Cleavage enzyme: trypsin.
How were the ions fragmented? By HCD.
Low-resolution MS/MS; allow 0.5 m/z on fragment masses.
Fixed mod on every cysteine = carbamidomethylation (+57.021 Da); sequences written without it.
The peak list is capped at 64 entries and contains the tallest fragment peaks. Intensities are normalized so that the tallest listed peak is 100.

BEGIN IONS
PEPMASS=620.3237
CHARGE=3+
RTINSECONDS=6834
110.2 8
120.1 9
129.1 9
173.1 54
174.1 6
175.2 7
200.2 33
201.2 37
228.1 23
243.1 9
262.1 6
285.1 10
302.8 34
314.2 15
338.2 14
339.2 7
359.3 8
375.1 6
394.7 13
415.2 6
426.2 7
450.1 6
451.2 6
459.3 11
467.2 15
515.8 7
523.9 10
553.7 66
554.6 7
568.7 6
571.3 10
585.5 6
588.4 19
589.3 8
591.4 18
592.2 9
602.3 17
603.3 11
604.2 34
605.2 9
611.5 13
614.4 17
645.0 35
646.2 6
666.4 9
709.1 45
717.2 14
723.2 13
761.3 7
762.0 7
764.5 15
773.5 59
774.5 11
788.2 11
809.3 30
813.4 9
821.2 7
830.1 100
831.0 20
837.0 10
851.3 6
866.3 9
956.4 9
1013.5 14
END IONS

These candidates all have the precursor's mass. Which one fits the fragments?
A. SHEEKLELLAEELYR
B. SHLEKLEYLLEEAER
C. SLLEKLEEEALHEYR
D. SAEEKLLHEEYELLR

C fits best. Matched b and y ion counts: 7 for A, 6 for B, 21 for C and 3 for D.

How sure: almost certain, 99%
Fragment assignments:
m/z 175.2: y1
m/z 338.2: y2
m/z 467.2: y3
m/z 604.2: y4
m/z 302.8: y4^2+
m/z 359.3: y5^2+
m/z 394.7: y6^2+
m/z 459.3: y7^2+
m/z 523.9: y8^2+
m/z 588.4: y9^2+
m/z 645.0: y10^2+
m/z 709.1: y11^2+
m/z 773.5: y12^2+
m/z 830.1: y13^2+
m/z 553.7: y13^3+
m/z 591.4: y14^3+
m/z 201.2: b2
m/z 314.2: b3
m/z 571.3: b5
m/z 813.4: b7
m/z 761.3: b13^2+
m/z 764.5: y12-18^2+
m/z 666.4: b6-18
m/z 173.1: a2
m/z 415.2: a4
m/z 614.4: parent-18^3+
m/z 110.2: Imm-H
m/z 605.2: y4 isotope